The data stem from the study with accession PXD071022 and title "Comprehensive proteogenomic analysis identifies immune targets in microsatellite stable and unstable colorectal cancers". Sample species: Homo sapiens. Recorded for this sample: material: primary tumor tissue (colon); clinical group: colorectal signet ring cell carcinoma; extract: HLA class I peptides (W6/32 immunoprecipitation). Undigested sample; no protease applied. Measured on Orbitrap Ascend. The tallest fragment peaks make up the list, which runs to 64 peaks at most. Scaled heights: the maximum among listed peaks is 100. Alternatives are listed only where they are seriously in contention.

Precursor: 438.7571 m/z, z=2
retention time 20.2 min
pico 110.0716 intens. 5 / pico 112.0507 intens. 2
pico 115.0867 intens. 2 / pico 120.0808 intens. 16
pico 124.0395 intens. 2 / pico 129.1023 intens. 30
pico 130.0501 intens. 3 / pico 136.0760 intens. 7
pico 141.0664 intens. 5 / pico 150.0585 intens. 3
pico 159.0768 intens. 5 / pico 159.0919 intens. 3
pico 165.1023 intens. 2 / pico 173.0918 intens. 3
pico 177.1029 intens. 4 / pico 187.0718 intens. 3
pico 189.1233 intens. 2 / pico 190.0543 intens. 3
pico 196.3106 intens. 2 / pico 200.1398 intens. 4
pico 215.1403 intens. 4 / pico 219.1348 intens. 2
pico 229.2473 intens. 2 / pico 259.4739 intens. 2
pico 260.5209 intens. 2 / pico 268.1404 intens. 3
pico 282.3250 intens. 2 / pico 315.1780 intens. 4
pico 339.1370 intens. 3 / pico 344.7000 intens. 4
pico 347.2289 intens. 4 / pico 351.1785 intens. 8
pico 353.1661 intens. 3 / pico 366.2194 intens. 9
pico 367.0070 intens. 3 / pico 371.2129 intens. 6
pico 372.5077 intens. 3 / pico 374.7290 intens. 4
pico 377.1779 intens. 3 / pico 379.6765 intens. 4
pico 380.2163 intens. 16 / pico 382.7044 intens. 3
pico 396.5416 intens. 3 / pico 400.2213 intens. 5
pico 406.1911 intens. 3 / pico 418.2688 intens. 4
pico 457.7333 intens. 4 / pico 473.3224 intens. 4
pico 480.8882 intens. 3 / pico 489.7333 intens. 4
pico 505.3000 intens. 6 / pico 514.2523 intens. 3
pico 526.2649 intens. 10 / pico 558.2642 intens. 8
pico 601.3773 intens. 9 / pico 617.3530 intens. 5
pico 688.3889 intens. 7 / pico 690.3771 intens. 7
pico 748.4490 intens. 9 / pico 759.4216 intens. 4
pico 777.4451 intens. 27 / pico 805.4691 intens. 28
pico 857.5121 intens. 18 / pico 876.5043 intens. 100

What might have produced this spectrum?
AGFQRKAV (almost certain)

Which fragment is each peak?
189.12 -> y2 +AV; 473.32 -> y4 +RK; 601.38 -> y5 +Q; 748.45 -> y6 +F; 374.73 -> y6++; 805.47 -> y7 +G; 688.39 -> b6; 344.70 -> b6++; 759.42 -> b7 +A; 380.22 -> b7++; 366.22 -> y6-NH3++; 371.21 -> b7-H2O++; 876.50 -> precursor; 120.08 -> F immonium
Looks chimeric with: GENASAKSL, charge 2, m/z 438.73; its peaks: 187.07 -> b2; 219.13 -> y2; 347.23 -> y3; 418.27 -> y4; 505.30 -> y5; 690.38 -> y7